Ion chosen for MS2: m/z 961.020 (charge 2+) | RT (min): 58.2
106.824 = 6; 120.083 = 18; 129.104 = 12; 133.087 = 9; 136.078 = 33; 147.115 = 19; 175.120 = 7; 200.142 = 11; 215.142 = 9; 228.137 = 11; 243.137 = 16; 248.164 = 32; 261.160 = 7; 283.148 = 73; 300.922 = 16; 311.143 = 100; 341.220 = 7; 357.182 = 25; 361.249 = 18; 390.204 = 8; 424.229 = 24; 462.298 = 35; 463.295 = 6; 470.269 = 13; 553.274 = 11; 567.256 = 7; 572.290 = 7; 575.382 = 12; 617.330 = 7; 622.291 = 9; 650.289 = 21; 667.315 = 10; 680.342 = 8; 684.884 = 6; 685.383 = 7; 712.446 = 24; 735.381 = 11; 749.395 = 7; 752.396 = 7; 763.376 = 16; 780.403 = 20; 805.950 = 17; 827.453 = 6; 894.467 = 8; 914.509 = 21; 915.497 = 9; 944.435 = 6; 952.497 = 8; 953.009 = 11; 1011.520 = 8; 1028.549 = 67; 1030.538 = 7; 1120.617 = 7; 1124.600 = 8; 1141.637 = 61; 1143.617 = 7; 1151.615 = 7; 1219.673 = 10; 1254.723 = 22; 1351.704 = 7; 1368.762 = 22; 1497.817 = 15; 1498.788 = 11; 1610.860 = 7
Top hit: YFLENLINSDHITLTK
Confidence: 0.99
Chemical formula: C88H137N21O27; Theoretical neutral mass: 1919.9993 Da; Matched intensity: 79%; Protein match: Ribosomal RNA small subunit methyltransferase E (C122C_1222, A0A9Q3SWY0); Residues: 4-19; Observed mass: 1920.025 Da; Order not fixed by the main ion series: Y1-F2, S9-D10
Ion assignments:
106.824 = 6 <?>; 120.083 = 18 <immonium F>; 129.104 = 12 <y1-H2O>; 133.087 = 9 <?>; 136.078 = 33 <immonium Y>; 147.115 = 19 <y1>; 175.120 = 7 <?>; 200.142 = 11 <internal NL-CO>; 215.142 = 9 <internal IT>; 228.137 = 11 <internal NL>; 243.137 = 16 <internal LE>; 248.164 = 32 <y2>; 261.160 = 7 <?>; 283.148 = 73 <a2>; 300.922 = 16 <?>; 311.143 = 100 <b2>; 341.220 = 7 <internal NLI>; 357.182 = 25 <internal LEN>; 361.249 = 18 <y3>; 390.204 = 8 <internal FLE>; 424.229 = 24 <b3>; 462.298 = 35 <y4>; 463.295 = 6 <?>; 470.269 = 13 <internal LENL>; 553.274 = 11 <b4>; 567.256 = 7 <?>; 572.290 = 7 <?>; 575.382 = 12 <y5>; 617.330 = 7 <?>; 622.291 = 9 <?>; 650.289 = 21 <b5-NH3>; 667.315 = 10 <b5>; 680.342 = 8 <?>; 684.884 = 6 <y12^2+>; 685.383 = 7 <y12^2+ M+1>; 712.446 = 24 <y6>; 735.381 = 11 <?>; 749.395 = 7 <?>; 752.396 = 7 <?>; 763.376 = 16 <b6-NH3>; 780.403 = 20 <b6>; 805.950 = 17 <y14^2+>; 827.453 = 6 <?>; 894.467 = 8 <?>; 914.509 = 21 <y8>; 915.497 = 9 <?>; 944.435 = 6 <?>; 952.497 = 8 <precursor-NH3^2+>; 953.009 = 11 <?>; 1011.520 = 8 <y9-NH3>; 1028.549 = 67 <y9>; 1030.538 = 7 <?>; 1120.617 = 7 <?>; 1124.600 = 8 <y10-NH3>; 1141.637 = 61 <y10>; 1143.617 = 7 <?>; 1151.615 = 7 <?>; 1219.673 = 10 <?>; 1254.723 = 22 <y11>; 1351.704 = 7 <?>; 1368.762 = 22 <y12>; 1497.817 = 15 <y13>; 1498.788 = 11 <?>; 1610.860 = 7 <?>

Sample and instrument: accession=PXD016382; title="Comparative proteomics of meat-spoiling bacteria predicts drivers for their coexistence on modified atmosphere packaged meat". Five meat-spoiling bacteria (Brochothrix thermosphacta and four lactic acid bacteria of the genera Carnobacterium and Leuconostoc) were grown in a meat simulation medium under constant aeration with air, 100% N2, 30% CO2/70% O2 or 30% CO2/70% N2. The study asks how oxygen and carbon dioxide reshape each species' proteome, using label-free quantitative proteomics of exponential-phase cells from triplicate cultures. Sample conditions: material: bacterial cells; medium: meat simulation medium; time: exponential growth phase. The digesting enzyme was trypsin. Fragment spectra were generated by HCD and measured on Q Exactive HF-X.